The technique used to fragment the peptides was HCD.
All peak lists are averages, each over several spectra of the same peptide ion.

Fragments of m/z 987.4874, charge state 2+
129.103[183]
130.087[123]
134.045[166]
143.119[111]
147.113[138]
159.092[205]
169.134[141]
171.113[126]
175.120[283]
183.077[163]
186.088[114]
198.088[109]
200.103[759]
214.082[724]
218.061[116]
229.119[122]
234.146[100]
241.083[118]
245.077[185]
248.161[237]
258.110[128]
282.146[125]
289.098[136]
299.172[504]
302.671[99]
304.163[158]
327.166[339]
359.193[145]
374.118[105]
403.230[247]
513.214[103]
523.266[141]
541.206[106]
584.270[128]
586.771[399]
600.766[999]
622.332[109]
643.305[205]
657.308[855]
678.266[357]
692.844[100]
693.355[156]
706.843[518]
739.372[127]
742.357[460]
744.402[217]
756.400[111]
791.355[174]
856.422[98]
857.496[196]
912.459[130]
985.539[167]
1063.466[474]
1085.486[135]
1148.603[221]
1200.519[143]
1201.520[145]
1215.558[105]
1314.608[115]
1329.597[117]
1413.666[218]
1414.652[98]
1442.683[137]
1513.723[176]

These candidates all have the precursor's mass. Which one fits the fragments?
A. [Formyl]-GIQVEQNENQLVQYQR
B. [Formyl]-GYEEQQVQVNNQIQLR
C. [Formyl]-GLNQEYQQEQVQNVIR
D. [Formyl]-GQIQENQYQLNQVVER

[Formyl]-GQIQENQYQLNQVVER, labeled D. Series b and y, matched ions: 3 for A, 1 for B, 2 for C and 10 for D.

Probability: 99%
Identified fragments:
- 175.12: y1
- 304.16: y2
- 403.23: y3
- 744.40: y6
- 857.50: y7
- 985.54: y8
- 1148.60: y9
- 214.08: b2
- 327.17: b3
- 584.27: b5
- 186.09: a2
- 299.17: a3